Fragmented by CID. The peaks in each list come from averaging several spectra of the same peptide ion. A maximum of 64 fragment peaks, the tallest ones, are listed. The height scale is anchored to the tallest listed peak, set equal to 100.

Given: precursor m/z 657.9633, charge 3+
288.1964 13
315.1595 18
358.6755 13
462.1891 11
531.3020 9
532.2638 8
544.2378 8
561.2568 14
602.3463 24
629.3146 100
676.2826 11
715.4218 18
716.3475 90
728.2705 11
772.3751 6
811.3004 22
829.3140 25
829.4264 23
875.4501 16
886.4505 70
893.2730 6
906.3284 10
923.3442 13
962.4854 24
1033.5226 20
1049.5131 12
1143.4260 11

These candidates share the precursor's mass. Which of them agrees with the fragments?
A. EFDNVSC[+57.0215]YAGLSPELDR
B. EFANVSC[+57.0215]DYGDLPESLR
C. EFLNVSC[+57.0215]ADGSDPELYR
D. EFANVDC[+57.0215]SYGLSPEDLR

Candidate D.

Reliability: 99%
Marked peaks: 288.1964 = y2; 315.1595 = y5^2+; 358.6755 = y6^2+; 462.1891 = b4; 532.2638 = y4; 544.2378 = b5-NH3; 561.2568 = b5; 629.3146 = y5; 676.2826 = b6; 716.3475 = y6; 829.4264 = y7; 886.4505 = y8; 906.3284 = b8-NH3; 923.3442 = b8; 1049.5131 = y9; 1143.4260 = b10